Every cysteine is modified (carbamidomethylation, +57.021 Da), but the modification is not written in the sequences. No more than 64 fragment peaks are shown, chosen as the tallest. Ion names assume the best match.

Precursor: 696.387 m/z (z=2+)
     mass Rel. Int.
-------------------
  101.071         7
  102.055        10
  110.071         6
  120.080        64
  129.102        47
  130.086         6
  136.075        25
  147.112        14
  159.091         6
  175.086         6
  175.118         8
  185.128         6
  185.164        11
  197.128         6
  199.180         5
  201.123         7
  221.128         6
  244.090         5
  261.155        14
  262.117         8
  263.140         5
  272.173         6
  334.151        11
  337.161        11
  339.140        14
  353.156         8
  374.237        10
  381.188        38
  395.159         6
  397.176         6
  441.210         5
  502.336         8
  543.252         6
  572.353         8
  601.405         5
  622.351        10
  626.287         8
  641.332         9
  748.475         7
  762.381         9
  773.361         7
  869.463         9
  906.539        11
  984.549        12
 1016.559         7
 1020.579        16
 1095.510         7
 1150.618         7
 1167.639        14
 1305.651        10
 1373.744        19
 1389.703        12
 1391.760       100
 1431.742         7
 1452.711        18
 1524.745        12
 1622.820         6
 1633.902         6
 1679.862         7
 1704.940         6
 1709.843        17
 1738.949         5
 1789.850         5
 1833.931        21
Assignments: 147.112 (y1), 261.155 (y2), 374.237 (y3), 502.336 (y4), 601.405 (y5), 748.475 (y6), 906.539 (y8), 1020.579 (y9), 1167.639 (y10), 543.252 (b5), 129.102 (y1-H2O), 130.086 (y1-NH3), 1150.618 (y10-NH3), 626.287 (b6-H2O), 773.361 (b7-H2O), 197.128 (a2), 1391.760 (precursor), 101.071 (imm(Q)), 120.080 (imm(F))
Rank 1: [Gln->pyro-Glu]-QIFNGTFVKLNK (high, 99%)
Modifications: cyclisation to pyroglutamate on the N-terminus | Theoretical neutral mass: 1390.7609 Da | Matched intensity: 45% | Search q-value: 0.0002 | Order not shown by the fragments: Q1-I2

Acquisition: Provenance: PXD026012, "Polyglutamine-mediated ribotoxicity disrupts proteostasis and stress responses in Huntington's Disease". Organisms in this study: Homo sapiens and Mus musculus. Recorded for this sample: method: HCD, Orbitrap MS/MS peak list (MaxQuant). Digestion was done with trypsin. Peaks come from MaxQuant's processed lists, in which most multiply charged fragments are given as 1+.